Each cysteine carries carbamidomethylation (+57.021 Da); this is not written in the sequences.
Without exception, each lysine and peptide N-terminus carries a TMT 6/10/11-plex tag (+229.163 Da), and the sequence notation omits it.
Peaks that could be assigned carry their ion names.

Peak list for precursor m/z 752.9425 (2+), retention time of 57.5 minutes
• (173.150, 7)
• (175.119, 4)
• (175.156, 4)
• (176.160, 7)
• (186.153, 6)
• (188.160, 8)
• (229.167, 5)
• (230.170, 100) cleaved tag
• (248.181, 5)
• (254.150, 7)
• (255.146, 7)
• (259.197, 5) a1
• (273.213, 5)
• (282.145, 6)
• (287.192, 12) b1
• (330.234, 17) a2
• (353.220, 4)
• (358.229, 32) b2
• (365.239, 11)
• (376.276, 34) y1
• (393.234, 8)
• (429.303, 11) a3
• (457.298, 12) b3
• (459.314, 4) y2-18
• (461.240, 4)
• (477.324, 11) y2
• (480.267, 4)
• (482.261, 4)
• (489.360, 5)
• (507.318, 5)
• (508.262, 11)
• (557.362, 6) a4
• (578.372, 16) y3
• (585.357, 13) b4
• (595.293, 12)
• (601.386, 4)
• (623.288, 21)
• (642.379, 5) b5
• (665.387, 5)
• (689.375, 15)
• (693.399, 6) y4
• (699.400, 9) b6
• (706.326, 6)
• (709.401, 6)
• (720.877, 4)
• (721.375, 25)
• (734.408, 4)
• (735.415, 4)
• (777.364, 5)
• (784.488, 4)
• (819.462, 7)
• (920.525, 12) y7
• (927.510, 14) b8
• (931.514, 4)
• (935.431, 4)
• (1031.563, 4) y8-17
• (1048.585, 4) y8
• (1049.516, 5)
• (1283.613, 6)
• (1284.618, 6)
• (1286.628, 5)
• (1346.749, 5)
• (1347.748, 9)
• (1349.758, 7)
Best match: GAVQGGLDTTK (confidence 0.99)
Mods: only the fixed ones | Precursor error: +2.8 ppm | Share of listed intensity explained: 52% | Bonds covered: 10 of 10 | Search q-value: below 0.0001 | Protein match: Perilipin-4 (Plin4, O88492) | Taxon: Mus musculus | Order not fixed by the main ion series: none

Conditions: The origin of the sample is Mus musculus. Sample conditions: material: spinal cord, Triton X-100 insoluble fraction; extract: 0.5% Triton X-100 insoluble fraction. Proteolysis: trypsin. Analysis was carried out on Orbitrap Fusion Lumos.